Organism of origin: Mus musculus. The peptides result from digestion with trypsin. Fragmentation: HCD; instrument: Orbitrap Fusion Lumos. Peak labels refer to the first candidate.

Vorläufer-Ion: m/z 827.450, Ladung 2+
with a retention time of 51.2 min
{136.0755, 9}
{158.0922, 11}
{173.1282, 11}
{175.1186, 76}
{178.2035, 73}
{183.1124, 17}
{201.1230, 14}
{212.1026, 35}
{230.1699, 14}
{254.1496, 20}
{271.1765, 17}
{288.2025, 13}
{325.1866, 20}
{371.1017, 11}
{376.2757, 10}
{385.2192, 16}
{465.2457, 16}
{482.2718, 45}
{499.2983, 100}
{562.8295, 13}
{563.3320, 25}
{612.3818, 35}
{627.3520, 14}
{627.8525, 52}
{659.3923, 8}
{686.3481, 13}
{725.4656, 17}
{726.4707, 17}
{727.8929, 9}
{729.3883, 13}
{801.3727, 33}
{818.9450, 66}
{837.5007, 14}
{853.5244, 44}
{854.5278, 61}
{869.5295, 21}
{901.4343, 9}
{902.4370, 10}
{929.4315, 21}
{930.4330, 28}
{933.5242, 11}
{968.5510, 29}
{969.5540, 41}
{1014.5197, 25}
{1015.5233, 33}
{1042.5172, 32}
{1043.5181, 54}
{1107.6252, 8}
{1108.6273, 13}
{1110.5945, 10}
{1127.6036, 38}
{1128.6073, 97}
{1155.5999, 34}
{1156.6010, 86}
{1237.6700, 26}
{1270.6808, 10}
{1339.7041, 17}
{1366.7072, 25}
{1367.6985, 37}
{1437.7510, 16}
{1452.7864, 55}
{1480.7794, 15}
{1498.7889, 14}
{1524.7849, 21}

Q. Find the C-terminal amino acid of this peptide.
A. R, that is, arginine.

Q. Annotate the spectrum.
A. 158.09 y1-NH3, 173.13 a2, 175.12 y1, 183.11 b2-H2O, 201.12 b2, 212.10 internal PN, 254.15 b3-H2O, 271.18 y2-NH3, 288.20 y2, 325.19 internal LPN, 385.22 y3-NH3, 482.27 y4-NH3, 499.30 y4, 562.83 y9++, 612.38 y5, 627.35 y10++, 686.35 b6, 725.47 y6, 801.37 b7, 853.52 y7, 901.43 a8, 929.43 b8, 968.55 y8, 1014.52 a9, 1042.52 b9, 1107.63 y9-NH3, 1127.60 a10, 1155.60 b10

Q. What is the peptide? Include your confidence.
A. LSAEERDQLLPNLR - 0.99

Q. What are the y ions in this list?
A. y1, y2, y4, y5, y6, y7, y8, y9 and y10.

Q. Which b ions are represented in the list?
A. b2, b6, b7, b8, b9 and b10.